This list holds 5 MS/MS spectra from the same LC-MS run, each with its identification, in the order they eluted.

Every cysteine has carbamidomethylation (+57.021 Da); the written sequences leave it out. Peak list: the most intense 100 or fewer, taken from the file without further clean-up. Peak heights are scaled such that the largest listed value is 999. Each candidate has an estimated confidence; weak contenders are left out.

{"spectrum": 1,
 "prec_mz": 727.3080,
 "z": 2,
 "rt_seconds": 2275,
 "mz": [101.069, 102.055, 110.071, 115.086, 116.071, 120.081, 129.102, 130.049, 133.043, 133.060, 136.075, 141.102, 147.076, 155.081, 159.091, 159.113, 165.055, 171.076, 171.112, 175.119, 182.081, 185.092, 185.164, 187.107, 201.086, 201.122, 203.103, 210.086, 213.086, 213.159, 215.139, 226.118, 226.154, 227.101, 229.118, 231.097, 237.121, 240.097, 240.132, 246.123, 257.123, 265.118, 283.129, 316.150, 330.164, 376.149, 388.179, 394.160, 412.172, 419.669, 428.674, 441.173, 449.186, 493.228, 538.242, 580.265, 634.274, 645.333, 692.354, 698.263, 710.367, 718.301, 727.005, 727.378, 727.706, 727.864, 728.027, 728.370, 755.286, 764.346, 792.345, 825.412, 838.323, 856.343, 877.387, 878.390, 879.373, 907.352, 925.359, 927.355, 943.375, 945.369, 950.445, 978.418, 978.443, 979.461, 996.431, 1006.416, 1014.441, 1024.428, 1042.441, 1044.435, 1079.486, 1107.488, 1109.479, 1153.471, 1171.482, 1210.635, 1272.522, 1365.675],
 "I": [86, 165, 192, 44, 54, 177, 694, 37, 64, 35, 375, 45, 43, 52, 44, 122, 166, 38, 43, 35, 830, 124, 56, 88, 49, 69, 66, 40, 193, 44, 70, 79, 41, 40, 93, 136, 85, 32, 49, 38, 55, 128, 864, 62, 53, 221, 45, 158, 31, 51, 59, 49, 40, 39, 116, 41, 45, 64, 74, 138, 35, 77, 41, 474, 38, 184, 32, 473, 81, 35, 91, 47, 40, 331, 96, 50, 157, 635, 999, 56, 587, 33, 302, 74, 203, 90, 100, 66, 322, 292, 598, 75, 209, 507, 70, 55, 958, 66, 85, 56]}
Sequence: RM(ox)SFCGTSVETY (very strong)
Precursor error: +0.1 ppm | From protein: Gastrokine-1 (Gkn1, Q9CR36) | Protein's organism: Mus musculus
What each peak is: immonium E (102.06), immonium F (120.08), immonium C(cam) (133.04), immonium Y (136.08), SV-28 internal (159.11), y1 (182.08), SV internal (187.11), VE-28 internal (201.12), ET-28 internal (203.10), ET-18 internal (213.09), VE internal (229.12), ET internal (231.10), y2-18 (265.12), y2 (283.13), SVE internal (316.15), VET internal (330.16), y3-18 (394.16), y3 (412.17), b7-18^2 (419.67), b7^2 (428.67), y4-18 (493.23), b4 (538.24), y5-18 (580.27), b5-64 (634.27), b5 (698.26), prec-18^2 (718.30), b6 (755.29), b7-64 (792.35), b7-18 (838.32), b7 (856.34), b8-64 (879.37), b8-18 (925.36), b8 (943.38), b9-64 (978.44), a9 (1014.44), b9-18 (1024.43), b9 (1042.44), b10-64 (1107.49), b10-18 (1153.47), b10 (1171.48), b11 (1272.52)

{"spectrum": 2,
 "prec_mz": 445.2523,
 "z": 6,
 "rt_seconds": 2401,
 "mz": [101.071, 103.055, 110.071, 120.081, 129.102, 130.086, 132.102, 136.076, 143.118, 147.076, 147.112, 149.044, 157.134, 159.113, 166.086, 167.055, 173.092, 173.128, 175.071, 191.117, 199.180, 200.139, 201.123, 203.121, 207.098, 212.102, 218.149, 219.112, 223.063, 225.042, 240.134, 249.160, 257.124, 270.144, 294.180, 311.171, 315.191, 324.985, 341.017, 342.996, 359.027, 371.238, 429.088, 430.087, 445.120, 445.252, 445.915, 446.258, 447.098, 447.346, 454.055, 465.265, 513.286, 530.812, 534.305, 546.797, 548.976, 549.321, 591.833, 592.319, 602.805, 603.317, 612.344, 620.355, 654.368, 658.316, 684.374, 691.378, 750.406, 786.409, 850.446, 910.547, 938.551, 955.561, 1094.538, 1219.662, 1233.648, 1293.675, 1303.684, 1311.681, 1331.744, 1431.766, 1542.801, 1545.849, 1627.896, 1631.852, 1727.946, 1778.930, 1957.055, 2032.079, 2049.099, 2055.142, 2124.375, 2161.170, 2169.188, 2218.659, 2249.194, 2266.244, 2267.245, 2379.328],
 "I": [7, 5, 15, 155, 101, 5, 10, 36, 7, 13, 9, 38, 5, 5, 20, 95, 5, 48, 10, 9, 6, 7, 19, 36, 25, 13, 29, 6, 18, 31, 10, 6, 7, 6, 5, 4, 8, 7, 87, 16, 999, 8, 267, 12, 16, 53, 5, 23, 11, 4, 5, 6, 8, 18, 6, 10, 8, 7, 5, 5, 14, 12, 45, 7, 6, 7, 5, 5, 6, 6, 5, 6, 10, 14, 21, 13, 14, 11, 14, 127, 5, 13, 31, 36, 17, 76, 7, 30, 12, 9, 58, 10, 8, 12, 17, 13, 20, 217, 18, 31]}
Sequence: ISSLPNVKKFLQPGSQRKPPMDAK (strong)
Precursor error: -1.4 ppm
What each peak is: immonium Q (101.07), immonium F (120.08), y1-18 (129.10), y1-17 (130.09), y1 (147.11), a2 (173.13), y2-18 (200.14), b2 (201.12), y2 (218.15), b3-18 (270.14), PNV internal (311.17), prec^6 (445.25), b10-17^2 (549.32), PGSQRK internal (654.37), y6 (658.32), y7 (786.41), y15^2 (850.45), y12-18 (1293.68), y12 (1311.68), y18 (2055.14), y19 (2169.19), y20 (2266.24), y20 iso1 (2267.25), y21 (2379.33)

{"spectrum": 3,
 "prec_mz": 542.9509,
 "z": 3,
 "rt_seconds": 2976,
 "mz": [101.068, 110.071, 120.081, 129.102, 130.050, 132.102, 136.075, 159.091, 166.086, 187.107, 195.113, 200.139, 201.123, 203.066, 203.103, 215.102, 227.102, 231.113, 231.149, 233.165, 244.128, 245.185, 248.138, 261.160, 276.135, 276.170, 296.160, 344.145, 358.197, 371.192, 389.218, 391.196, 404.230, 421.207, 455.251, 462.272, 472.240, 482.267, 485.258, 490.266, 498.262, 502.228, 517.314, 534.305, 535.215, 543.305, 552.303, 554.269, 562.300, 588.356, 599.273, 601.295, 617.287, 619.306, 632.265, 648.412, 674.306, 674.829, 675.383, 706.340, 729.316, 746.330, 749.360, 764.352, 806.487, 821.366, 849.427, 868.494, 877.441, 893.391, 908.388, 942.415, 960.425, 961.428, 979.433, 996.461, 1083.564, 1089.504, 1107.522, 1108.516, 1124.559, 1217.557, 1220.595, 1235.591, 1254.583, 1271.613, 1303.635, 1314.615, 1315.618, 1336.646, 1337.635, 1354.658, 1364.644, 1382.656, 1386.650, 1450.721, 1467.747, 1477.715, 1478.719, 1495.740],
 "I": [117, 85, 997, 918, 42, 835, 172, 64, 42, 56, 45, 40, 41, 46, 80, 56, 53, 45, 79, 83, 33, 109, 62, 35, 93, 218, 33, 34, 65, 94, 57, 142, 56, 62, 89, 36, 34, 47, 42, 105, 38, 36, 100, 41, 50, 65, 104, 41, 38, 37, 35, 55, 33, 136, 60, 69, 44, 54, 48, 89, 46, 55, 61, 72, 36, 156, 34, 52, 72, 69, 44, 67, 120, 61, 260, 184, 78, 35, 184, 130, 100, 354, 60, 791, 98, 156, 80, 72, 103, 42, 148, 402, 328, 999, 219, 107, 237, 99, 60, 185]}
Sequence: FKDVESDSAKQFLL (very strong)
Precursor error: +0.5 ppm | From protein: Protein disulfide-isomerase (P4hb, P09103) | Protein's organism: Mus musculus
What each peak is: immonium F (120.08), y1 (132.10), DV-28 internal (187.11), AK internal (200.14), SD internal (203.07), DV internal (215.10), FL-28 internal (233.17), KD internal (244.13), y2 (245.19), QF-28 internal (248.14), FL internal (261.16), QF internal (276.14), b2 (276.17), DVE internal (344.15), QFL internal (389.22), b3 (391.20), KQF internal (404.23), a4 (462.27), KDVE internal (472.24), b4 (490.27), KQFL internal (517.31), b10^2 (554.27), b5-18 (601.30), b5 (619.31), y5 (648.41), b6 (706.34), b7 (821.37), b8 (908.39), b9 (979.43), b10 (1107.52), b10 iso1 (1108.52), b11 (1235.59), a12 (1354.66), b12-18 (1364.64), b12 (1382.66), a13 (1467.75), b13-18 (1477.72), b13-18 iso1 (1478.72), b13 (1495.74)

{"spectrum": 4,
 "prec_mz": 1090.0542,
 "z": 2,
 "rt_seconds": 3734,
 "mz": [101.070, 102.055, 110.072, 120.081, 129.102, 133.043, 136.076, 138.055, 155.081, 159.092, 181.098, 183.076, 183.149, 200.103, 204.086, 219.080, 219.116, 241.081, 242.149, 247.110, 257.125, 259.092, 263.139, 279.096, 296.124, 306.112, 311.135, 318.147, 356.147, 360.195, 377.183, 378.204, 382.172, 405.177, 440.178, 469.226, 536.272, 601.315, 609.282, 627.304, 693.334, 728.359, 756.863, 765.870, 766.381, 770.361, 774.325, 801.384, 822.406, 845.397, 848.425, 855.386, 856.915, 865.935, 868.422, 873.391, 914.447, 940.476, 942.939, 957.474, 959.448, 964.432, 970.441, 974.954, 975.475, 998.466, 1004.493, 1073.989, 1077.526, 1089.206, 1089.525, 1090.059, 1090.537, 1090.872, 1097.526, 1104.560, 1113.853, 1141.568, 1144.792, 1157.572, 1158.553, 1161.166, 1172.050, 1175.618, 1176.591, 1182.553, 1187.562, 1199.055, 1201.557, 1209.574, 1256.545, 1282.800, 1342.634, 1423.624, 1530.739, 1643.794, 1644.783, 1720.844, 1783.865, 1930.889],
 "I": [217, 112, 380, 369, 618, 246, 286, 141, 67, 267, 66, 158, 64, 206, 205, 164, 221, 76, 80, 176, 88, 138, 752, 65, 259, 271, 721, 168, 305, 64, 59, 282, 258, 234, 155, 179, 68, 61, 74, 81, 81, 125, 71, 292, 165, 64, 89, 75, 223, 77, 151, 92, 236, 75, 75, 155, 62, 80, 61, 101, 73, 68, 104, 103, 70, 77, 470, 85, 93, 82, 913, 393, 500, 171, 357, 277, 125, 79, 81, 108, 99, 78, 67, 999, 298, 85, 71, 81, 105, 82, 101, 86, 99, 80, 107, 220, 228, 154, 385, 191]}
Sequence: VDIGGGQTKTFAPEEISAM(ox)VL (strong)
Precursor error: +2.8 ppm | From protein: Endoplasmic reticulum chaperone BiP (Hspa5, P20029) | Protein's organism: Mus musculus
What each peak is: immonium Q (101.07), immonium E (102.06), immonium F (120.08), SAM(ox) internal (306.11), AM(ox)V internal (318.15), y3-18 (360.20), y3 (378.20), SAM(ox)V internal (405.18), PEEI internal (469.23), y5 (536.27), b7 (627.30), b8 (728.36), b15-18^2 (756.86), b15^2 (765.87), b16^2 (822.41), b17-18^2 (856.92), b17^2 (865.94), b10-17 (940.48), b19^2 (974.95), y9 (1004.49), b11 (1104.56), b12-18 (1157.57), b12-17 (1158.55), b12 (1175.62), b15 (1530.74), b16 (1643.79), b16 iso1 (1644.78), y16-17 (1720.84), b18-18 (1783.87), b19-18 (1930.89)

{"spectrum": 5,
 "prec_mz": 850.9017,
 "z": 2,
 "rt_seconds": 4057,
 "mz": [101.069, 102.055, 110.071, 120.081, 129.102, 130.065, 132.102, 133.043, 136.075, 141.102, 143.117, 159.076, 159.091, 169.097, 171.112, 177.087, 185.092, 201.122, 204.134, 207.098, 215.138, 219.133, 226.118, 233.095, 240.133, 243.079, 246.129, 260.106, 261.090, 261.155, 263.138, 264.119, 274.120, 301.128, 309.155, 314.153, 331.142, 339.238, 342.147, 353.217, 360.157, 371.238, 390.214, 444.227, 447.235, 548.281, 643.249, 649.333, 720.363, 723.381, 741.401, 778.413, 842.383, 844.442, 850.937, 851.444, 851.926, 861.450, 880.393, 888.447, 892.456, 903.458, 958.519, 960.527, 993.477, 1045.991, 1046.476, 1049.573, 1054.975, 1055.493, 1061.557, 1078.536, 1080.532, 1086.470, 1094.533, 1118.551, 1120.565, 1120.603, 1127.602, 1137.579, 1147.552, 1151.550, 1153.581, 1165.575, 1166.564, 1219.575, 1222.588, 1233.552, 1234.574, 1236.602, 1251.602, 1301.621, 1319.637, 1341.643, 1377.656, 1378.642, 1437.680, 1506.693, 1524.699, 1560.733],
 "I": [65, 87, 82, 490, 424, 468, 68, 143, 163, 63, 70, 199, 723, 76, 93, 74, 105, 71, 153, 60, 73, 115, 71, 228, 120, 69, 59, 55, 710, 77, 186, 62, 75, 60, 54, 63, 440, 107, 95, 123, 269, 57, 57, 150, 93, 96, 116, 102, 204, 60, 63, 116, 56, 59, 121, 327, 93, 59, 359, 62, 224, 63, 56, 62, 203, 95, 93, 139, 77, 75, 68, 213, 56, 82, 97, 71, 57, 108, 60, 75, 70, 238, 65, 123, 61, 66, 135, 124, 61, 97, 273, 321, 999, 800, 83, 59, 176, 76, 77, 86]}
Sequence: EMVPLKYFENWSAS (very strong)
Precursor error: -1.6 ppm
What each peak is: a1 (102.06), immonium F (120.08), immonium Y (136.08), y2-18 (159.08), immonium W (159.09), y2 (177.09), a2 (233.10), b2-18 (243.08), b2 (261.09), y3 (264.12), PLK internal (339.24), b3-18 (342.15), b3 (360.16), PLKYFE internal (778.41), prec-17^2 (842.38), b7 (861.45), b10-17 (1234.57), b10 (1251.60), y11 (1341.64), b11 (1437.68), b12-18 (1506.69)

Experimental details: Species: Mus musculus. The sample: extract: 80% acetonitrile supernatant, HLB solid phase extraction, reduced and alkylated peptides. Keep in mind that nobody digested this sample with a protease before measuring it. Spectra were acquired on Q Exactive.